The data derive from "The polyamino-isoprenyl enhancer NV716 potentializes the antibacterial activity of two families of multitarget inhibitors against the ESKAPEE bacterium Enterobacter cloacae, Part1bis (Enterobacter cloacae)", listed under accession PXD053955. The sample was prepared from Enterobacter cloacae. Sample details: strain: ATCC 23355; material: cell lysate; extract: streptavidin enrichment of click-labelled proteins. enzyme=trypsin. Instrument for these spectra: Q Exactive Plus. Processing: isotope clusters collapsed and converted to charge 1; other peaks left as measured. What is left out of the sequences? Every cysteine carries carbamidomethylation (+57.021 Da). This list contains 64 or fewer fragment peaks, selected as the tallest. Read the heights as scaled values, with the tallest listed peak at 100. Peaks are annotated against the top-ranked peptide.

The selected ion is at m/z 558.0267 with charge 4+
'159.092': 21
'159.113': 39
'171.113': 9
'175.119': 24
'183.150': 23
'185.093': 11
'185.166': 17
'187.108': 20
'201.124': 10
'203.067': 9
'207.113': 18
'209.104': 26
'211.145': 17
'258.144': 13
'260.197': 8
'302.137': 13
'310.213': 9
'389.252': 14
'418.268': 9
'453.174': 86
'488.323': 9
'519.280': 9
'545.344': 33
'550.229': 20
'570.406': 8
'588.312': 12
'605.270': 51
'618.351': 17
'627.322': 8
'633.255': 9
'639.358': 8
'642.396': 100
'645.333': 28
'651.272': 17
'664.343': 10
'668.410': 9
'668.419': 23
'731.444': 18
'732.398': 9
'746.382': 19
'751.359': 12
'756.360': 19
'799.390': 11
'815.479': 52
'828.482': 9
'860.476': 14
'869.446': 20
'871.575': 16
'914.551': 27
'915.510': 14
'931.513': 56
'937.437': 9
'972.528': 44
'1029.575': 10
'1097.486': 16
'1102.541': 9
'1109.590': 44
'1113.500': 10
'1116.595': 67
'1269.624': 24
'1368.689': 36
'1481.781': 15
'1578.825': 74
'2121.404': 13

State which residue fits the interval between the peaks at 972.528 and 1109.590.
The separation is 137.062, consistent with histidine (H) at residue mass 137.059.

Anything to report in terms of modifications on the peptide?
Negative.

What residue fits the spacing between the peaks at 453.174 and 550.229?
gap=97.055; residue=proline (P); residue mass=97.053

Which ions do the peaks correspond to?
175.119 is y1+, 389.252 is y3+, 488.323 is y4+, 545.344 is y5+, 642.396 is y6+, 828.482 is y7+, 915.510 is y8+, 972.528 is y9+, 1109.590 is y10+, 1269.624 is y11+, 1368.689 is y12+, 1481.781 is y13+, 1578.825 is y14+, 209.104 is b2+, 453.174 is b4+, 550.229 is b5+, 651.272 is b6+, 183.150 is int(PI-CO), 211.145 is int(PI), 310.213 is int(PIV), 159.092 is imm(W)

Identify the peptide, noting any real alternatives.
* HAEDPTPIVCHGSWPGVITR [99%]

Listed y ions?
y1, y3, y4, y5, y6, y7, y8, y9, y10, y11, y12, y13 and y14.